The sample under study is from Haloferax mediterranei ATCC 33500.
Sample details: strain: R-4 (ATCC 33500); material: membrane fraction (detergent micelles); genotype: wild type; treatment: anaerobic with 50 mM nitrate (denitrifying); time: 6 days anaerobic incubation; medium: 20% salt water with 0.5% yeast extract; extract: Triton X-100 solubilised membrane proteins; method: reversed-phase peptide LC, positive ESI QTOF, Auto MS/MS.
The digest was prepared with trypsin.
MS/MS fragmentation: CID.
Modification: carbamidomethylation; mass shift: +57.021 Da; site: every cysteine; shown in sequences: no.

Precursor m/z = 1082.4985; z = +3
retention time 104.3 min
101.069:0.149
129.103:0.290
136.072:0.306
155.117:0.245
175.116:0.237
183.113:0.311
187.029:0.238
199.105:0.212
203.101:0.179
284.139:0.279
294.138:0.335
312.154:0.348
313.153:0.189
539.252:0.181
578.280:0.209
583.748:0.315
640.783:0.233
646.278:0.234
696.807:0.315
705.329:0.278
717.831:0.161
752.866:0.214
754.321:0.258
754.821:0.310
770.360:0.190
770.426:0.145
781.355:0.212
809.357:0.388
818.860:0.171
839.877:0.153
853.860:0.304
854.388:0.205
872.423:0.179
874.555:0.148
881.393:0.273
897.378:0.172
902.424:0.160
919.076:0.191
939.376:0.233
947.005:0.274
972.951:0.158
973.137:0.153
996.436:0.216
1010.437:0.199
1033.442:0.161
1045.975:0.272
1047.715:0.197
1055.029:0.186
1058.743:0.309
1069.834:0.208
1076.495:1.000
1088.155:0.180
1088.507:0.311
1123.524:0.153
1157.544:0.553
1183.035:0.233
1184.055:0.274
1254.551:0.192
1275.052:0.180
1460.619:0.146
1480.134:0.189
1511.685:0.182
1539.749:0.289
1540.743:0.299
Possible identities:
1. ESLYNQANQIAHDEAPWVYLDYADELR with a sodium ion in place of a proton (+21.982 Da); the site is not settled (toss-up, 40%)
What each peak is: imm Q (101.069); imm Y (136.072); y1 (175.116); y12^2 (770.360); b14-H2O^2 (809.357); b15^2 (853.860); y7 (881.393); y16^2 (996.436); p-H2O^3 (1076.495); y18^2 (1088.507); y9 (1157.544); b20^2 (1183.035); b11 (1254.551); y12 (1539.749); y12+i (1540.743)